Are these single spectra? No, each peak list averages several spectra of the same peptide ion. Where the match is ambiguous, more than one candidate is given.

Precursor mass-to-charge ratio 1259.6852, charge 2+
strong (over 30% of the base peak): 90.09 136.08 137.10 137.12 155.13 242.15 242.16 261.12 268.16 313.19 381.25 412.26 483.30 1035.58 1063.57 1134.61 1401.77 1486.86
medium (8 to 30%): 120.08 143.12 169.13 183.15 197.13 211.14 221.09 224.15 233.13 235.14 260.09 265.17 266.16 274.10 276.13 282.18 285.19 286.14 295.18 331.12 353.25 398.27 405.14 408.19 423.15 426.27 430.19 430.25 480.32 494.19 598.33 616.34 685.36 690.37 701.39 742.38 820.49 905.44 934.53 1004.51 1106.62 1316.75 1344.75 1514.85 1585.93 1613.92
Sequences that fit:
1) GALALVER[Label:13C(6)15N(4)]NEAPLGIVYGSDAVASK[Label:13C(6)15N(2)] (confidence 0.99)
Intensity explained: 71%
Organism: Escherichia coli
Residues whose order the peaks leave open: G1-L3, A4-L5, V6-R8, V22-A23
Fragment assignments: 136.08 is immonium Y; 137.12 is y1-H2O; 155.13 is y1; 183.15 is int(PL-CO); 211.14 is int(PL); 221.09 is int(YG); 224.15 is y2-H2O; 242.15 is b3; 242.16 is y2; 260.09 is int(GSD); 268.16 is int(PLG); 274.10 is int(SDA); 282.18 is int(APL); 286.14 is int(DAV); 295.18 is y3-H2O; 331.12 is int(GSDA); 381.25 is int(PLGI); 398.27 is a5; 412.26 is y4; 423.15 is int(YGSD); 426.27 is b5; 480.32 is int(PLGIV); 483.30 is y5; 598.33 is y6; 616.34 is b12²⁺; 685.36 is y7; 701.39 is b14²⁺; 742.38 is y8; 820.49 is b8; 905.44 is y9; 934.53 is b9; 1004.51 is y10; 1035.58 is a10; 1063.57 is b10; 1106.62 is a11; 1134.61 is b11; 1316.75 is a13; 1344.75 is b13; 1401.77 is b14; 1486.86 is a15; 1514.85 is b15; 1585.93 is a16; 1613.92 is b16

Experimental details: The sample was taken from Escherichia coli. MS/MS fragmentation: HCD.